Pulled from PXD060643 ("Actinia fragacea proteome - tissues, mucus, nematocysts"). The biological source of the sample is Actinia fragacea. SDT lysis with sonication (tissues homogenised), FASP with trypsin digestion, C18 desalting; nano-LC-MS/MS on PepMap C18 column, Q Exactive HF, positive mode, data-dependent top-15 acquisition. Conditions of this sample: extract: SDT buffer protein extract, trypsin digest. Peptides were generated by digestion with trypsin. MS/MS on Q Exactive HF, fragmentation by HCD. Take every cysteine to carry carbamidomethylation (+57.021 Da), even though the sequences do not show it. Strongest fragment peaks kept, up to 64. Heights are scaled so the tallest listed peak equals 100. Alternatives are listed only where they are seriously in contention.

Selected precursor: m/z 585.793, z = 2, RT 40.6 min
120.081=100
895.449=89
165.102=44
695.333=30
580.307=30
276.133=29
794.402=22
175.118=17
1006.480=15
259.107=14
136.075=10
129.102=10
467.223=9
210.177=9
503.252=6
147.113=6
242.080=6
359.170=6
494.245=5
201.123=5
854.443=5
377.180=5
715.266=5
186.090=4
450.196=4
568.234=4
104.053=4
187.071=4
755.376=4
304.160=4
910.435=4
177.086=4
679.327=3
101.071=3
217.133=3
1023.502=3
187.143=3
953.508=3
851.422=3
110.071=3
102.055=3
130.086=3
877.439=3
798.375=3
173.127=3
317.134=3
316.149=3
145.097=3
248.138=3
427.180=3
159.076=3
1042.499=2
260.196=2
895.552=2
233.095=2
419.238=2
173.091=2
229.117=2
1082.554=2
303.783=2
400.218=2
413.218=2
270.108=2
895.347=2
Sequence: FQTVDLYER
P(correct): 0.99
Molecular formula: C53H79N13O17
Matched intensity: 70%
Bond coverage: 8 of 8
Neutral mass: 1169.571 Da
Specificity: one end was not made by the enzyme
Order taken from the database: none
Fragment assignments: 101.071 (immonium Q), 102.055 (immonium E), 120.081 (immonium F), 136.075 (immonium Y), 173.127 (int(TV-28)), 175.118 (y1), 201.123 (int(TV)), 229.117 (int(DL)), 248.138 (a2), 259.107 (b2-17), 276.133 (b2), 304.160 (y2), 316.149 (int(TVD)), 359.170 (b3-18), 377.180 (b3), 450.196 (y3-17), 467.223 (y3), 503.252 (y8-18(2+)), 580.307 (y4), 695.333 (y5), 794.402 (y6), 877.439 (y7-18), 895.449 (y7), 1006.480 (y8-17), 1023.502 (y8)